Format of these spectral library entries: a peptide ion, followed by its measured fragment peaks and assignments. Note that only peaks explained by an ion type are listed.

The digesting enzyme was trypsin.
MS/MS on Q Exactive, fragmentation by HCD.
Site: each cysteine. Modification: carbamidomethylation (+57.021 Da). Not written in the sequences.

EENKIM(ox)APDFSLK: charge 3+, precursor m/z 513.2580
120.081 100 immonium F
129.102 74 y1-H2O
130.086 29 y1-NH3
147.113 34 y1
173.129 13 int SL-CO
201.123 6 int SL
207.113 7 int FS-CO
213.087 35 int PD
231.098 11 a2
235.108 7 int FS
241.082 10 b2-H2O
243.145 9 int NK
260.197 11 y2
332.162 6 int IM(ox)A
347.229 13 y3
353.692 32 y6++
360.154 9 int PDF
447.188 10 int PDFS
483.220 13 b4-H2O
494.298 25 y4
596.304 53 b5-H2O
609.323 19 y5
706.377 60 y6
743.339 13 b6-H2O
777.415 22 y7
924.452 7 y8
Reliability: 99%